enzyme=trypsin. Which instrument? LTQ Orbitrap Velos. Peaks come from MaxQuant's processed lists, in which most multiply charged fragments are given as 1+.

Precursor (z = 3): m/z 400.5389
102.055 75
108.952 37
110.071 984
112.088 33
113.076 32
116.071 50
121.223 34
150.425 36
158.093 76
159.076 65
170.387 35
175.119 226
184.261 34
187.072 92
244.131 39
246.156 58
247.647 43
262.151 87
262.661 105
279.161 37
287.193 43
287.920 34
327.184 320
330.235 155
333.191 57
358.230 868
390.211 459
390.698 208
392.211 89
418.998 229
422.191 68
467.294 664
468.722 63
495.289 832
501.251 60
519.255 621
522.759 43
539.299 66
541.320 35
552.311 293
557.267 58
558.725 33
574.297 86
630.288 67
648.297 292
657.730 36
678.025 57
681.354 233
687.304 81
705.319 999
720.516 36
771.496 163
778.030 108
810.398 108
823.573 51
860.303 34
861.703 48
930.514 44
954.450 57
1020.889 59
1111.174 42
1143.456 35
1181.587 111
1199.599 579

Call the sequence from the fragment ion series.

The precursor has m/z 400.5389 and charge 3+, which gives a neutral mass of 1198.595 Da.

y series | from C-terminus | start H2O + H+ (19.018):
y1 175.119: +156.101 = R
y2 246.156: +71.037 = A
y3 333.191: +87.035 = S
y4 390.211: +57.020 = G
y5 519.255: +129.044 = E
y6 648.297: +129.042 = E
y7 705.319: +57.022 = G
Last y -> MH+ (whole peptide): 494.28 = a gap that fits H + Q, after taking off the terminal +229.16 (order open)

Reading the b ions from the N-terminus, with a proton (1.007) as the start:
b1 287.193: +286.186 = G with the terminal +229.16
b2 358.230: +71.037 = A
b3 495.289: +137.059 = H
b4 552.311: +57.022 = G
b5 681.354: +129.043 = E
b6 810.398: +129.044 = E
b8 954.450: +144.052 = a gap that fits G + S (order open)
From the last b ion to the whole peptide (MH+, less water): 227.14 = a gap that fits A + R, or L/I + N, or Q + V (order open)

Matched to (+229.16)-GAHGEEGSAR, 1198.589 Da calc.

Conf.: confident, 99%
Ion assignments: 102.055 [immonium E], 110.071 [immonium H], 112.088 [immonium R-NH3], 158.093 [y1-NH3], 159.076 [internal SA], 175.119 [y1], 187.072 [internal GE], 246.156 [y2], 287.193 [b1], 330.235 [a2], 333.191 [y3], 358.230 [b2], 390.211 [y4], 467.294 [a3], 468.722 [b8-H2O++], 495.289 [b3], 519.255 [y5], 552.311 [b4], 630.288 [y6-H2O], 648.297 [y6], 681.354 [b5], 687.304 [y7-H2O], 705.319 [y7], 810.398 [b6], 954.450 [b8], 1199.599 [precursor]